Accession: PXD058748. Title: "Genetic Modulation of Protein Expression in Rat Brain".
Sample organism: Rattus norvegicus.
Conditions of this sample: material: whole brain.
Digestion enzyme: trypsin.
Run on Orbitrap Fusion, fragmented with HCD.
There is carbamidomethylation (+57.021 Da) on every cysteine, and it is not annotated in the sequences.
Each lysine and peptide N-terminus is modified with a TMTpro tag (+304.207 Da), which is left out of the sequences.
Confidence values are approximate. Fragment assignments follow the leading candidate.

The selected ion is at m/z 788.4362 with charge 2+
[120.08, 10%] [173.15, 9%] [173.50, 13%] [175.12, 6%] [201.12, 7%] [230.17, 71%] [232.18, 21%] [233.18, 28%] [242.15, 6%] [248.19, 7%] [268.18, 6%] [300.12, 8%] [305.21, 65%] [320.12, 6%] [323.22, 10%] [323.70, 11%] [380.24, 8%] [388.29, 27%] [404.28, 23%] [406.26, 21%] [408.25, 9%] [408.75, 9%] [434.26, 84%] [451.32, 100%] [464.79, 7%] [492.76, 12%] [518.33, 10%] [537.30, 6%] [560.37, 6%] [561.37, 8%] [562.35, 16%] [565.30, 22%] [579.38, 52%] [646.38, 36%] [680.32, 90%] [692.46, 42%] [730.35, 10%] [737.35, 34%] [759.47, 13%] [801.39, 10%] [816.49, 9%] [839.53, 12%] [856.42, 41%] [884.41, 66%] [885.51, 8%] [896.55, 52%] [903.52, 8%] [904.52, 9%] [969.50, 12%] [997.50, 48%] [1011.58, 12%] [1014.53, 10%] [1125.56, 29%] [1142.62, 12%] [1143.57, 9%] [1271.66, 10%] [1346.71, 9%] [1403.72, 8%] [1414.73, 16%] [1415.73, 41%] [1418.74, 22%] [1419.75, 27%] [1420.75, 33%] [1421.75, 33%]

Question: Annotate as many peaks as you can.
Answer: 451.32 y1 +K, 579.38 y2 +Q, 692.46 y3 +L, 839.53 y4 +F, 896.55 y5 +G, 1011.58 y6 +D, 1142.62 y7 +M, 434.26 b1 +E, 565.30 b2 +M, 680.32 b3 +D, 737.35 b4 +G, 884.41 b5 +F, 997.50 b6 +L, 1125.56 b7 +Q, 561.37 y2-H2O, 562.35 y2-NH3, 406.26 a1, 537.30 a2, 856.42 a5, 969.50 a6, 242.15 internal-LQ, 320.12 internal-DGF, 120.08 F immonium, 305.21 cleaved tag

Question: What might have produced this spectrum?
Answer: EMDGFLQK
Reliability: high, 99%

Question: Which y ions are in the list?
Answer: y1, y2, y3, y4, y5, y6 and y7.

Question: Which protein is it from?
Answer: Phosphomannomutase (Pmm2, B5DF46), residues 23 to 30.